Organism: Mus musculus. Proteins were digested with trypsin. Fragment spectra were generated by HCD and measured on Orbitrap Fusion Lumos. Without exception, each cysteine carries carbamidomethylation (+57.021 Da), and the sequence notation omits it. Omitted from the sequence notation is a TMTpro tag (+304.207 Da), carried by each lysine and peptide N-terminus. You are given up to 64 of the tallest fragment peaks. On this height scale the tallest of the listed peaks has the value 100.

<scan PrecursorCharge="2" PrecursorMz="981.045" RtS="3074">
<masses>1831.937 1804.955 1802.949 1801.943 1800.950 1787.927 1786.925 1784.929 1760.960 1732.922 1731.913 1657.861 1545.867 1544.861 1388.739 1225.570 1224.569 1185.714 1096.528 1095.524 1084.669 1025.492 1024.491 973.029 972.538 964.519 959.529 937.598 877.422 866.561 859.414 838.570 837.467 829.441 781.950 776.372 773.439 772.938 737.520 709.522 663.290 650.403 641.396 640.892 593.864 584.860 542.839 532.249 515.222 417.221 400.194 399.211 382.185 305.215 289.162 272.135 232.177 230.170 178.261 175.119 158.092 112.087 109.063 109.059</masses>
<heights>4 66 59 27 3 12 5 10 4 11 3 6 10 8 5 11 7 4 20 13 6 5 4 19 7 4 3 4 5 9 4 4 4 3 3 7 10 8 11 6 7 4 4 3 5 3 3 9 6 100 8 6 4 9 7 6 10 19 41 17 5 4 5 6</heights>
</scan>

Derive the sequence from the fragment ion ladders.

A neutral mass of 1960.075 Da follows from the precursor at m/z 981.045 with charge 2+.

y series from the C-terminal end, starting value H2O + H+ (19.018):
y1 175.119: +156.101 = R
y2 289.162: +114.043 = N
y3 417.221: +128.059 = Q
y4 532.249: +115.028 = D
y5 663.290: +131.041 = M
y6 776.372: +113.082 = L/I
y7 877.422: +101.050 = T
y8 1024.491: +147.069 = F
y9 1095.524: +71.033 = A
y10 1224.569: +129.045 = E
The gap from the last y ion to the whole peptide (MH+) is 736.51, which corresponds to K(+304.21) with the terminal +304.21

b ions in order from the N-terminus, measured from a proton (1.007):
b1 737.520: +736.513 = K(+304.21) with the terminal +304.21
b2 866.561: +129.041 = E
b3 937.598: +71.037 = A
b4 1084.669: +147.071 = F
b5 1185.714: +101.045 = T
b? 1544.861: +359.147 = unidentified residues
From the final b ion to the whole peptide (MH+ minus water): 398.21 = unidentified residues

This spectrum was matched to KEAFTIMDQNR, which has a computed mass of 1960.070 Da. Note that the steps do not separate L from I.

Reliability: 0.99
Ions assigned: 112.087 imm. R-17 | 158.092 y1-17 | 175.119 y1 | 272.135 y2-17 | 289.162 y2 | 305.215 tag ion | 399.211 y3-18 | 400.194 y3-17 | 417.221 y3 | 515.222 y4-17 | 532.249 y4 | 640.892 b6-18^2 | 641.396 b6-17^2 | 663.290 y5 | 709.522 a1 | 737.520 b1 | 772.938 b8^2 | 773.439 b8^2 M+1 | 776.372 y6 | 838.570 a2 | 859.414 y7-18 | 866.561 b2 | 877.422 y7 | 937.598 b3 | 972.538 p-17^2 | 1024.491 y8 | 1025.492 y8 M+1 | 1084.669 b4 | 1095.524 y9 | 1185.714 b5 | 1224.569 y10 | 1544.861 b8 | 1545.867 b8 M+1